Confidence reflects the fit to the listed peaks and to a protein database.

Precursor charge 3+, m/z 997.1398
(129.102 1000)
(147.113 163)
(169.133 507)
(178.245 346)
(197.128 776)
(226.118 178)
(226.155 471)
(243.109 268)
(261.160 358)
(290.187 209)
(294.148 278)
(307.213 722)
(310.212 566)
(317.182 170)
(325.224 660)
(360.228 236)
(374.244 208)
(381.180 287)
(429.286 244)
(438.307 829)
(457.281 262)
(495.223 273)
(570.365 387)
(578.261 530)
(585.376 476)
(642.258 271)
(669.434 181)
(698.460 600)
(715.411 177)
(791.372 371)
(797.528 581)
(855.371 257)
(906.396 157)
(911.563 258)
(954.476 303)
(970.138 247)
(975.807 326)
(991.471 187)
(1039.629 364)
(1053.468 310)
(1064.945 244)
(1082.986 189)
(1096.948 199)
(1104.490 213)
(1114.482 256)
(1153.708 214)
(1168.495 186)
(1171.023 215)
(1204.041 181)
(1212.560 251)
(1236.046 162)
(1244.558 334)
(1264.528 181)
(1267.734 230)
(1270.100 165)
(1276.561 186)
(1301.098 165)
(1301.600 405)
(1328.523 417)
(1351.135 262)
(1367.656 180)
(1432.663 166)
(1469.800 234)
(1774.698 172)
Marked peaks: y1 +K 147.11, y2 +M(+15.99) 294.15, y3 +S 381.18, y4 +N 495.22, y5 +M(+15.99) 642.26, y7 +NV 855.37, y18^2+ 1096.95, y21^2+ +FLV 1276.56, b2 +KP 226.16, b3 +V 325.22, b4 +I 438.31, b5 +F 585.38, b6 +L 698.46, b7 +V 797.53, b8 +N 911.56, b9 +Q 1039.63, b11 +LD 1267.73, b13 +SD 1469.80, y1-H2O 129.10, y3-CH4SO 317.18, y5-CH4SO 578.26, y7-CH4SO 791.37, y8-CH4SO 906.40, y9-CH4SO 1053.47, y10-CH4SO 1168.50, y11-CH4SO 1328.52, y18-CH4SO^2+ 1064.95, y21-CH4SO^2+ 1244.56, b3-H2O 307.21, precursor-CH4SO^3+ 975.81, precursor-NH3^3+ 991.47, int. PVI 310.21, int. VIF 360.23, int. IFL 374.24, int. PVIF 457.28, int. PVIFL 570.37, int. PVIFLV 669.43
Proposed peptides: {"KPVIFLVNQLDSDKC(+57.02)DFDNVM(+15.99)NSM(+15.99)K": "confident, 98%"}
Molecular formula: C128H205N33O43S3 | Monoisotopic mass: 2988.4031 Da | Precursor error: -1.9 ppm | Explained intensity: 66% | Bonds covered: 16 of 24 | Measured neutral mass: 2988.398 Da | Stretches of unproven order: K1-P2, L10-D11, S12-D13, K14-D18, N19-V20

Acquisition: The sample material stems from Prevotella intermedia ATCC 25611 = DSM 20706. Experimental condition: strain: ATCC 25611. The peptides come from proteins digested with trypsin. The mass spectrometer used for acquisition was Orbitrap Fusion Lumos.